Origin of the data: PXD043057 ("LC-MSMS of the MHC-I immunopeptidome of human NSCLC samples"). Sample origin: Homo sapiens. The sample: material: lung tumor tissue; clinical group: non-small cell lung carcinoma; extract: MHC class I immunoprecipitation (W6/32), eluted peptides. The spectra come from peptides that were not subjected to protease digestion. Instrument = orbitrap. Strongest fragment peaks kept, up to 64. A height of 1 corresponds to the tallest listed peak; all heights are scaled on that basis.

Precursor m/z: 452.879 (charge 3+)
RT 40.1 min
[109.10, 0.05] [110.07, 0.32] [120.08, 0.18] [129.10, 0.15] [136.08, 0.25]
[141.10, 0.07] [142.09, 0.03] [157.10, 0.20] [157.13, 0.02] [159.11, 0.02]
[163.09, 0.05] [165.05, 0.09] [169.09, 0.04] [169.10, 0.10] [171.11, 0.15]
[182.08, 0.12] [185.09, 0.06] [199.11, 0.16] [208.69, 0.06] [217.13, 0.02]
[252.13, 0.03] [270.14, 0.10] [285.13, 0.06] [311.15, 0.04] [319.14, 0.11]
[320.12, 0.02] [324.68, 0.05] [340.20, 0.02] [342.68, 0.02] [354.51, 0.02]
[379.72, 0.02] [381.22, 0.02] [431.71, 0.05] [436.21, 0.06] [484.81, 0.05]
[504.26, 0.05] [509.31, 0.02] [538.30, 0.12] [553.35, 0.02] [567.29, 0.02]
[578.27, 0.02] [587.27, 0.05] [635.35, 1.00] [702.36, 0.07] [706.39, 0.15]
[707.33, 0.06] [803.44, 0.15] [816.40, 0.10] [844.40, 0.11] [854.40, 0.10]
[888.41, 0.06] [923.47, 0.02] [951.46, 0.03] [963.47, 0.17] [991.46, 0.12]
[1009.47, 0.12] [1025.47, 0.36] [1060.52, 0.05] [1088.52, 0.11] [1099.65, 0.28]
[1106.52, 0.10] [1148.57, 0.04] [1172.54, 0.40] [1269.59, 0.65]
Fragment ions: 182.08 y1; 319.14 y2; 888.41 y6; 1025.47 y7; 1172.54 y8; 1269.59 y9; 185.09 b2; 157.10 a2; 110.07 immonium H; 120.08 immonium F; 136.08 immonium Y
Shortlist:
  SPFHERHFHY: secure, 99%
Intensity explained: 37%
Cleavages seen: 6 of 9
From protein: Regulator of cell cycle RGCC (RGCC, Q9H4X1)
Measured neutral mass: 1355.615 Da
Residues the ladder does not order: E5-F8
Probable co-eluting peptide: TPAPPTHAL [z=2] - 199.11 b2; 270.14 b3; 340.20 y3; 538.30 y5; 635.35 y6; 702.36 b7; 706.39 y7; 803.44 y8